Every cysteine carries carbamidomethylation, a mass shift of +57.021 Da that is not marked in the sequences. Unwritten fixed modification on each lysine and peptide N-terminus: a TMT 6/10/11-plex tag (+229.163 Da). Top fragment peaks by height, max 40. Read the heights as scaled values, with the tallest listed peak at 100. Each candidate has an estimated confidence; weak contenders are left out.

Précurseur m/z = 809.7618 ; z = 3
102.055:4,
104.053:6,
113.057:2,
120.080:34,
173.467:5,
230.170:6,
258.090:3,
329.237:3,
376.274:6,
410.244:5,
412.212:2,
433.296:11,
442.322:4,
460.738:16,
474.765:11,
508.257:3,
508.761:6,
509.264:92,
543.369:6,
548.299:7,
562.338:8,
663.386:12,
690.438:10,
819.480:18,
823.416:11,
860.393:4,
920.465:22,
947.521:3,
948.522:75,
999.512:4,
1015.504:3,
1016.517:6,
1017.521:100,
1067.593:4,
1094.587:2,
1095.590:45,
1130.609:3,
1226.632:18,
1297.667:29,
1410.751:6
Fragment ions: 376.274 = y(1)+ +K, 433.296 = y(2)+ +G, 562.338 = y(3)+ +E, 663.386 = y(4)+ +T, 823.416 = y(5)+ +C, 412.212 = y(5)++, 920.465 = y(6)+ +P, 460.738 = y(6)++, 1017.521 = y(7)+ +P, 509.264 = y(7)++, 1130.609 = y(8)+ +I, 329.237 = b(1)+ +V, 442.322 = b(2)+ +L, 543.369 = b(3)+ +T, 690.438 = b(4)+ +F, 819.480 = b(5)+ +E, 948.522 = b(6)+ +E, 1095.590 = b(7)+ +F, 1226.632 = b(8)+ +M, 1297.667 = b(9)+ +A, 1410.751 = b(10)+ +I, 999.512 = y(7)-H2O+, 1067.593 = a(7)+, 258.090 = internal PC, 102.055 = E immonium, 104.053 = M immonium, 120.080 = F immonium, 230.170 = tag ion
Sequence: VLTFEEFMAIPPCTEGK, probability 99%
Error: +0.2 ppm; Cleavages seen: 16 of 16; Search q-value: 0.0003; Organism: Chaetomium thermophilum; Measured neutral mass: 2426.264 Da; Order taken from the database: none

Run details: Sample from Thermochaetoides thermophila. Conditions of this sample: strain: CGMCC 3.17990; material: mycelium; medium: CCM medium; time: 3 days growth; temperature: 30, 50 and 55 °C mixed in one TMT set; fraction: 6. Proteins were cut into peptides with trypsin. The peptide ions were fragmented by HCD; the mass spectrometer was Q Exactive Plus.